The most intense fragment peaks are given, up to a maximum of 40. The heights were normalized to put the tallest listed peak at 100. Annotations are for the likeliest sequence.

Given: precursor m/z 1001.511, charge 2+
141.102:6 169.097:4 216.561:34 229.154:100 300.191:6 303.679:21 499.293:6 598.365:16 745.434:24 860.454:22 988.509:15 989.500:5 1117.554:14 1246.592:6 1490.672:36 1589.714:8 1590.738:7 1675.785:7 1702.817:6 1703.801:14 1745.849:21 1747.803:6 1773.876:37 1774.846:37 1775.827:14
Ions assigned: 229.154 [y2+]; 300.191 [y3+]; 499.293 [b4+]; 598.365 [b5+]; 745.434 [b6+]; 860.454 [b7+]; 988.509 [b8+]; 1117.554 [b9+]; 1246.592 [b10+]; 1490.672 [b12+]; 1589.714 [b13+]; 1702.817 [b14+]; 1773.876 [b15+]; 1745.849 [a15+]; 141.102 [AP-CO internal]; 169.097 [AP internal]
Likeliest peptide: RITQVFDQEEEDVLAPL
Certainty: 99%
Modified residues: none | Elemental formula: C88H140N22O31 | Monoisotopic mass: 2001.0055 Da | Share of listed intensity explained: 69% | From protein: ABC transporter ATP-binding protein (IGS65_002850, A0AAX1K4I5) | Residues whose order the peaks leave open: R1-Q4, E11-D12, P16-L17

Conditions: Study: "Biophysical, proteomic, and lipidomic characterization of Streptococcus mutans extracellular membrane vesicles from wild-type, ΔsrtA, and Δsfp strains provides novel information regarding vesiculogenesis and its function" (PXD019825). organism=Streptococcus mutans serotype C. Experimental condition: material: cytoplasmic membrane; medium: Terleckyj defined medium; genotype: wild type. Digestion was done with trypsin. Run on Q Exactive HF.